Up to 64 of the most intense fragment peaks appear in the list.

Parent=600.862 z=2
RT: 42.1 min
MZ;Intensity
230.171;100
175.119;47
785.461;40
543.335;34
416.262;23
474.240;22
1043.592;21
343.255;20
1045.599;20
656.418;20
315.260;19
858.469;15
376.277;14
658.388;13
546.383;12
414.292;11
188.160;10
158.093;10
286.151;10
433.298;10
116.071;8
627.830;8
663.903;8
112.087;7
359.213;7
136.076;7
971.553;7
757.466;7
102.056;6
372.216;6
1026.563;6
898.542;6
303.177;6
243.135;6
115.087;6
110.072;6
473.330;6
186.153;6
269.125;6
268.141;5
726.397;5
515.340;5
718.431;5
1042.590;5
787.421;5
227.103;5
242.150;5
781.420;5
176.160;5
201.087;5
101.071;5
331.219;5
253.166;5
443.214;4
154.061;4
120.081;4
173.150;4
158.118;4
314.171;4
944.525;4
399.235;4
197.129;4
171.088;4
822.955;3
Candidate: [+229.1629]-IAELEIQR
Estimated confidence: tentative, 50%
Other possibilities: [+229.1629]-IAELELQR - tentative, 50%
Measured neutral mass: 1199.709 Da
Fragment assignments for the first candidate: 101.071 -> Imm-Q; 102.056 -> Imm-E; 112.087 -> Imm-R-NH3; 158.093 -> y1-NH3; 175.119 -> y1; 201.087 -> internal AE; 230.171 -> intact tag; 242.150 -> internal IQ; 243.135 -> internal EL; 286.151 -> y2-NH3; 303.177 -> y2; 314.171 -> internal AEL; 315.260 -> a1; 343.255 -> b1; 399.235 -> y3-NH3; 414.292 -> b2; 416.262 -> y3; 443.214 -> internal AELE; 515.340 -> a3; 543.335 -> b3; 656.418 -> b4; 658.388 -> y5; 757.466 -> a5; 785.461 -> b5; 858.469 -> y7; 898.542 -> b6

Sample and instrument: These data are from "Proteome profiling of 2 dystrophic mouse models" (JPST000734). Sample source (organism): Mus musculus. Sample conditions: strain: C57BL/6 background; material: tibialis anterior muscle; health: mixed: healthy and Duchenne muscular dystrophy models; multiplexed genotypes: wild type, mdx, mdx52 (3 mice each); fraction: IEF fraction 48. The proteins underwent trypsin digestion. The peptide ions were fragmented by HCD; the mass spectrometer was Q Exactive.